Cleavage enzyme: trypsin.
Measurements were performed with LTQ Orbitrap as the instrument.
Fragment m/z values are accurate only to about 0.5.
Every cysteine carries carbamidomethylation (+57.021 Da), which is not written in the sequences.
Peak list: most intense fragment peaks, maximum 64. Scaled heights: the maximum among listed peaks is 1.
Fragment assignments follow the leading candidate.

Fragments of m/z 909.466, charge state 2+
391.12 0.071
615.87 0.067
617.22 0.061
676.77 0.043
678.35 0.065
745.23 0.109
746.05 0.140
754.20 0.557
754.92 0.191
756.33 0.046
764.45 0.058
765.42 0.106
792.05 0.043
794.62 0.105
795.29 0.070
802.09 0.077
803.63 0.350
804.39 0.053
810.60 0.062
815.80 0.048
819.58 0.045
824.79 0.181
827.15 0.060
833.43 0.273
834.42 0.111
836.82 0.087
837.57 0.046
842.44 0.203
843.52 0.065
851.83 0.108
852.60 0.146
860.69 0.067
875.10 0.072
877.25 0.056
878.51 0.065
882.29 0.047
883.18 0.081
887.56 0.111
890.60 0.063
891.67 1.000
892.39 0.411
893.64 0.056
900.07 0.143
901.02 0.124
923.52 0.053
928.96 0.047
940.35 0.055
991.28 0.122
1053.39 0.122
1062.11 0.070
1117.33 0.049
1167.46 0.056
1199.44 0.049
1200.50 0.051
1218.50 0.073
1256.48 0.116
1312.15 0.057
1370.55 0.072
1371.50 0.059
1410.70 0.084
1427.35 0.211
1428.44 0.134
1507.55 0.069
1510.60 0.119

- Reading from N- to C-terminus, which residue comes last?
  Lysine, i.e. K.

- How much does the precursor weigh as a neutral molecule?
  It comes to 1816.917 Da, via (m/z − 1.00728) × 2.

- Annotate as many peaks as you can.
  754.20 y13++ | 803.63 y14++ | 833.43 b15++ | 1427.35 b13+ | 852.60 y15++ | 900.07 precursor-H2O++ | 1428.44 b13+ M+1 | 991.28 y8+ | 1053.39 b10+ | 1510.60 b14-H2O+ | 1256.48 y11+ | 745.23 y13-H2O++ | 765.42 y6+ | 1410.70 b13-NH3+ | 1370.55 y12+ | 391.12 y3+ | 1507.55 y13+ | 878.51 y7+ | 617.22 y5-NH3+ | 827.15 b8+ | 1371.50 y12+ M+1 | 1167.46 b11-NH3+ | 940.35 b9+ | 1199.44 y10+ | 756.33 b7+

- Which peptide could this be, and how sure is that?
  1. NPVHNGHALLMQDTHK[Label:13C(6)] (high)

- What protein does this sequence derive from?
  Bifunctional 3'-phosphoadenosine 5'-phosphosulfate synthase 1 (Papss1, Q60967), residues 422 to 437.

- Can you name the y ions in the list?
  y3, y6, y7, y8, y10, y11, y12, y13, y14 and y15.